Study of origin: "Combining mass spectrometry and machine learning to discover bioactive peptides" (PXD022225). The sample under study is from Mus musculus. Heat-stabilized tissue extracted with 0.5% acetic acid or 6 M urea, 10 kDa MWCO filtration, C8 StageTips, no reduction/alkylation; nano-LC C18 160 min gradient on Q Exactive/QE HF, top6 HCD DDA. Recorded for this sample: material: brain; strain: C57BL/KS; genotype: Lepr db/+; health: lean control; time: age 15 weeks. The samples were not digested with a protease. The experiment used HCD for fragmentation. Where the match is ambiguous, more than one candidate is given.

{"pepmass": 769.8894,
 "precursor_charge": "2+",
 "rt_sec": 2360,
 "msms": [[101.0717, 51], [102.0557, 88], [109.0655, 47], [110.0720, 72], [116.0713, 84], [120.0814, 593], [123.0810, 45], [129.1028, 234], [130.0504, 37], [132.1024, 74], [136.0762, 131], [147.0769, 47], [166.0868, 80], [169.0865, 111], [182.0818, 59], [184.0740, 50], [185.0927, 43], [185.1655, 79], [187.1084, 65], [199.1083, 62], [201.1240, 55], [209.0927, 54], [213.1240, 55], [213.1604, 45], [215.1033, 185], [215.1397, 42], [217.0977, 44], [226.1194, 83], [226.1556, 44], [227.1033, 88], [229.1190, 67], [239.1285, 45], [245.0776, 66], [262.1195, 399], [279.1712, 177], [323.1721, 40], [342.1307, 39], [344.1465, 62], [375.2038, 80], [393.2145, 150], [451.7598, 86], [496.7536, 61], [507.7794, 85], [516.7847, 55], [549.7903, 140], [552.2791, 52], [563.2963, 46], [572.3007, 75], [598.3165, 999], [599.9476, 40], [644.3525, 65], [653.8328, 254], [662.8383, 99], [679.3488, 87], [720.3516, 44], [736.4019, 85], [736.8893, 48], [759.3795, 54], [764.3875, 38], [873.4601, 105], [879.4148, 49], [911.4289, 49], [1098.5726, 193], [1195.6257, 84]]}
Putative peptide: VDEPPQHALRVDY, probability 99%
Modified residues: none
Monoisotopic mass: 1537.7525 Da
Error: +7.6 ppm
Share of listed intensity explained: 51%
Backbone bonds with an ion: 9 of 12
Protein match: Phosphatidylethanolamine-binding protein 1 (Pebp1, P70296)
Position in protein: 17-29
Order not shown by the fragments: P5-Q6, A8-L9, V11-D12
Annotation: imm(Q) 101.0717, imm(E) 102.0557, imm(H) 110.0720, imm(Y) 136.0762, y1 182.0818, a2 187.1084, internal EP-CO 199.1083, internal EP-H2O 209.0927, b2 215.1033, internal PQ 226.1194, internal EP 227.1033, internal DE 245.0776, internal PPQ 323.1721, internal DEP 342.1307, b3 344.1465, y9^2+ 549.7903, y4 552.2791, b10-H2O^2+ 563.2963, b10^2+ 572.3007, y10^2+ 598.3165, internal PPQHAL 644.3525, y11-H2O^2+ 653.8328, y11^2+ 662.8383, b12^2+ 679.3488, y12^2+ 720.3516, y6 736.4019, y7 873.4601, y9 1098.5726, y10 1195.6257